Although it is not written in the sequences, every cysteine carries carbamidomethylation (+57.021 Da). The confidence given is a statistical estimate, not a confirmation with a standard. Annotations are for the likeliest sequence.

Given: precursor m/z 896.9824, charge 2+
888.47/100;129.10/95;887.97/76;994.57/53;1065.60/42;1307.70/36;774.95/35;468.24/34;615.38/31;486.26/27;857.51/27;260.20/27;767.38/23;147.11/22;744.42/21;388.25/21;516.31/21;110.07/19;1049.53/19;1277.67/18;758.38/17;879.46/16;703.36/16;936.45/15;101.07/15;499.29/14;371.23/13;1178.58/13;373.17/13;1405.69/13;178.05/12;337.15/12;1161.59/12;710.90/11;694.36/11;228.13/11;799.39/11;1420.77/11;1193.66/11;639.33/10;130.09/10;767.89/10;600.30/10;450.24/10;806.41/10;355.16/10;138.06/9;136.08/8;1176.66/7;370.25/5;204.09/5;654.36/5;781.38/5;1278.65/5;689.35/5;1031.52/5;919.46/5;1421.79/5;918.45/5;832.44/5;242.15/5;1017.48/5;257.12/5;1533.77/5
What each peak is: y1 +K at 147.11, y2 +L at 260.20, y3 +Q at 388.25, y4 +Q at 516.31, y5 +V at 615.38, y6 +E at 744.42, y7 +L at 857.51, y8 +H at 994.57, y9 +A at 1065.60, y10 +Q at 1193.66, y11 +N at 1307.70, y11^2+ at 654.36, y12 +L at 1420.77, y12^2+ at 710.90, y13^2+ +K at 774.95, b3 +EDK at 373.17, b4 +L at 486.26, b5 +N at 600.30, b7 +QA at 799.39, b8 +H at 936.45, b9 +L at 1049.53, b10 +E at 1178.58, b11^2+ +V at 639.33, b12 +Q at 1405.69, b12^2+ at 703.36, b13 +Q at 1533.77, b13^2+ at 767.38, y1-18 at 129.10, y1-17 at 130.09, y3-18 at 370.25, y3-17 at 371.23, y4-17 at 499.29, b3-18 at 355.16, b4-18 at 468.24, b7-18 at 781.38, b8-18 at 918.45, b9-18 at 1031.52, b12-18^2+ at 694.36, b13-18^2+ at 758.38, precursor-18^2+ at 887.97, precursor-17^2+ at 888.47, internal-LN at 228.13, internal-QL at 242.15, internal-QQ at 257.12, immonium Q at 101.07, immonium H at 110.07, b8-18 isotope at 919.46
Suggested sequence: EDKLNQAHLEVQQLK
Match confidence: confident, 99%
Molecular formula: C77H129N23O26
Theoretical neutral mass: 1791.9479 Da
Error: +1.3 ppm
Intensity explained: 87%
Backbone bonds with an ion: 13 of 14
Protein: Outer dense fiber protein 2 (ODF2, Q5BJF6)
Residues: 519-533
Precursor neutral mass: 1791.950 Da
Order not fixed by the main ion series: E1-D2

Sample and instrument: In terms of species, the sample is from Homo sapiens. Sample details: material: ejaculated spermatozoa. Fragmentation = HCD.